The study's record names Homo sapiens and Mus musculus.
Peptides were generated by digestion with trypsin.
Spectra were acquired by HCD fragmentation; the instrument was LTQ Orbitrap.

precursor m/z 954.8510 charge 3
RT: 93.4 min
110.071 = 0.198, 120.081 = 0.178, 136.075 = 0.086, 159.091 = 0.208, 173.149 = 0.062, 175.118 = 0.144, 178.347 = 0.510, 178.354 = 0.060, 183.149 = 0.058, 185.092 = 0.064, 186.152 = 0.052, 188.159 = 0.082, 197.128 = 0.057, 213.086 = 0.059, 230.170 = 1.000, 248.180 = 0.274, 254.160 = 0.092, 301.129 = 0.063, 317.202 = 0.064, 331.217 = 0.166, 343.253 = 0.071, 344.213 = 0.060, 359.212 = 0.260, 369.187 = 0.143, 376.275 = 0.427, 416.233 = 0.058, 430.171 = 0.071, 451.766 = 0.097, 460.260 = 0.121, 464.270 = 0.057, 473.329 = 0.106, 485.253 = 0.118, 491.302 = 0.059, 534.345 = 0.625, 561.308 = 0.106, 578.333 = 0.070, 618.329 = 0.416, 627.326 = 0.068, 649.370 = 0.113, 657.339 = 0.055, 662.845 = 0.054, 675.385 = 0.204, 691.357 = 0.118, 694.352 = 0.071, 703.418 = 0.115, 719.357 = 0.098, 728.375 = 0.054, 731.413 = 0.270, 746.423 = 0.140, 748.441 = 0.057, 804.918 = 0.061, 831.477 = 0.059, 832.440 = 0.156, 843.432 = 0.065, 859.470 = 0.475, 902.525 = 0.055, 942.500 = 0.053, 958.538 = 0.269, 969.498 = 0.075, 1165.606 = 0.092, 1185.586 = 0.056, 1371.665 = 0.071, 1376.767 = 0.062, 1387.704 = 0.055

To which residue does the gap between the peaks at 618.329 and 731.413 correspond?
Delta = 113.084; match: leucine or isoleucine (L/I) (residue mass 113.084).

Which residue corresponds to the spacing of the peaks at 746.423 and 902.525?
The residue matching the gap of 156.102 is arginine (R), residue mass 156.101.

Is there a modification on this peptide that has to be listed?
Yes. Present: a TMT 6/10/11-plex tag on the N-terminus, deamidation on N18 and a TMT 6/10/11-plex tag on K21.

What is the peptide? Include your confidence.
(+229.16)-ETTGIQVWNEVFVIDRPN(+0.98)GTK(+229.16)
Match probability: 0.99

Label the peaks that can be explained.
imm F 120.081, imm W 159.091, internal-PN(+0.98)-CO 185.092, internal-PN(+0.98) 213.086, cleaved tag 230.170, internal-RP 254.160, internal-WN 301.129, a1 331.217, b1 359.212, internal-DRP 369.187, y1 376.275, internal-WNE 430.171, y6^2 451.766, b2 460.260, y3 534.345, b3 561.308, b4 618.329, y4 649.370, a5 703.418, b5 731.413, y5 746.423, a6 831.477, b6 859.470, y6 902.525, b7 958.538, y10 1376.767, b10 1387.704